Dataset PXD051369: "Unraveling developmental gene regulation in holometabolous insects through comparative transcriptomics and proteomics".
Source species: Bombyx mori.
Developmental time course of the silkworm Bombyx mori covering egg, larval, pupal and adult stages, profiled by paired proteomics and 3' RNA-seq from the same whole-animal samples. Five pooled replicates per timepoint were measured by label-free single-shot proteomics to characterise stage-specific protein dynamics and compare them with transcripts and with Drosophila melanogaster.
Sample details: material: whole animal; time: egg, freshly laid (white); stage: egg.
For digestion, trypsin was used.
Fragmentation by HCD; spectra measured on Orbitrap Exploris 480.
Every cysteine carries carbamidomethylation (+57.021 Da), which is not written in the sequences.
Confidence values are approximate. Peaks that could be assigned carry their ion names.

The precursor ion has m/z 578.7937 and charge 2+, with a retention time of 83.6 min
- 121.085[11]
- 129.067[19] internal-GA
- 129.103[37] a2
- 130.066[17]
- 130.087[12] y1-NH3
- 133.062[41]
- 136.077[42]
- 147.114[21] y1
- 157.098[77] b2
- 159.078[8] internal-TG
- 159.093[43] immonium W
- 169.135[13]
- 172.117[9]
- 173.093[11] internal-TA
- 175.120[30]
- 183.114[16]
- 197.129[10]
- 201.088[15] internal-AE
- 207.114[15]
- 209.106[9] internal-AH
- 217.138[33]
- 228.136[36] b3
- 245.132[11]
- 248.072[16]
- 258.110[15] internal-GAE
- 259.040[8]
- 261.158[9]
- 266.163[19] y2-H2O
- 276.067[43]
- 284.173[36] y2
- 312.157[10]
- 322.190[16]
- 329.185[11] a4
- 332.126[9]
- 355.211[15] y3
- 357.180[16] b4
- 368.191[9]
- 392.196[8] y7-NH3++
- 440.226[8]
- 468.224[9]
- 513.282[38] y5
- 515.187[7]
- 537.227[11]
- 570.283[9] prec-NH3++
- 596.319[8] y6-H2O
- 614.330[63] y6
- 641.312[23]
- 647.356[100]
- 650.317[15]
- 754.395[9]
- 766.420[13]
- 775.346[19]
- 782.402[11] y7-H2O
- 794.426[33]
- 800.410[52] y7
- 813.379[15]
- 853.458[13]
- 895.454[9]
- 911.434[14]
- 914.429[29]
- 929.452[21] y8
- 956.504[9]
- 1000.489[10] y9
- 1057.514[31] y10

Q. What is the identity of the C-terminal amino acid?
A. Lysine (K)

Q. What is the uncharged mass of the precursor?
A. 1155.573 Da; that is (m/z − 1.00728) times 2.

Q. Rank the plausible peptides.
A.
1. VGAEWTGTAHK, 99%

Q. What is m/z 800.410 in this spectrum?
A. m/z 800.410 represents y7, namely the last 7 residues (WTGTAHK), charge 1+.

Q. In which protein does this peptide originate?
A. Vitellogenin (VG, Q27309), residues 234 to 244; number of other genes with the same peptide: 1.

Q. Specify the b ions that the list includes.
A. b2, b3 and b4.